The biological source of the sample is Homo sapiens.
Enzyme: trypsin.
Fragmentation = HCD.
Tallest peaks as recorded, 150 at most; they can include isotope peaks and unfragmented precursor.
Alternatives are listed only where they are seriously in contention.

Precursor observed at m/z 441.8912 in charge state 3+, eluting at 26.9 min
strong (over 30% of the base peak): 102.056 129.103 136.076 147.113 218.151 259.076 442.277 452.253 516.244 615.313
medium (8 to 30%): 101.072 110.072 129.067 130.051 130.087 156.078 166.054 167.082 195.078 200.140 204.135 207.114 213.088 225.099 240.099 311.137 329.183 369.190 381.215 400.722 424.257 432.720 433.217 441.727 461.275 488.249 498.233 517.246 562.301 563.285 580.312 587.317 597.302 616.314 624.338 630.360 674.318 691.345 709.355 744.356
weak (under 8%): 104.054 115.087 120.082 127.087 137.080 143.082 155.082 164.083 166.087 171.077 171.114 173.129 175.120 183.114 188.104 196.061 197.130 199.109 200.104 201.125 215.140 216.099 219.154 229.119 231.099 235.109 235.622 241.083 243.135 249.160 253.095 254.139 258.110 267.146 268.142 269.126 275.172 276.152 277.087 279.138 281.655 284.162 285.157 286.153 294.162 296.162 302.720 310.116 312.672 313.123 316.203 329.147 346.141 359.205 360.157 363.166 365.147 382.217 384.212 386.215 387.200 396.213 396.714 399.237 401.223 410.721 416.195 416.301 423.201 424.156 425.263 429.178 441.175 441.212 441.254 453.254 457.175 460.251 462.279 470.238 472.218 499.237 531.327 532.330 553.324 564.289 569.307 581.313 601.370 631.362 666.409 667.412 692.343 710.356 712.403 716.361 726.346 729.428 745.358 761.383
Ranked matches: {"ERTEVEQAYAK": 0.99}
Modifications: none; Precursor mass error: +3.9 ppm; Explained intensity: 55%; Cleavages seen: 9 of 10; Protein: Cdc42-interacting protein 4 (TRIP10, Q15642); Protein positions: 34-44; Precursor neutral mass: 1322.652 Da; Residues whose order the peaks leave open: E1-R2
Annotated peaks: 147.11 = y1 | 218.15 = y2 | 381.22 = y3 | 452.25 = y4 | 580.31 = y5 | 709.36 = y6 | 286.15 = b2 | 387.20 = b3 | 516.24 = b4 | 615.31 = b5 | 744.36 = b6 | 129.10 = y1-H2O | 130.09 = y1-NH3 | 200.14 = y2-H2O | 201.13 = y2-NH3 | 563.29 = y5-NH3 | 691.35 = y6-H2O | 268.14 = b2-H2O | 269.13 = b2-NH3 | 369.19 = b3-H2O | 498.23 = b4-H2O | 597.30 = b5-H2O | 726.35 = b6-H2O | 102.06 = a1 | 359.21 = a3 | 488.25 = a4 | 587.32 = a5 | 716.36 = a6 | 200.10 = int. QA | 207.11 = int. AY-CO | 213.09 = int. TE-H2O | 229.12 = int. EV | 231.10 = int. TE | 235.11 = int. AY | 240.10 = int. EQ-H2O | 258.11 = int. EQ | 311.14 = int. EQA-H2O | 329.15 = int. EQA | 363.17 = int. QAY | 101.07 = immonium Q | 136.08 = immonium Y | 137.08 = immonium Y 13C | 219.15 = y2 13C | 382.22 = y3 13C | 453.25 = y4 13C | 499.24 = b4-H2O 13C | 517.25 = b4 13C | 564.29 = y5-NH3 13C | 581.31 = y5 13C | 616.31 = b5 13C | 692.34 = y6-H2O 13C | 710.36 = y6 13C | 745.36 = b6 13C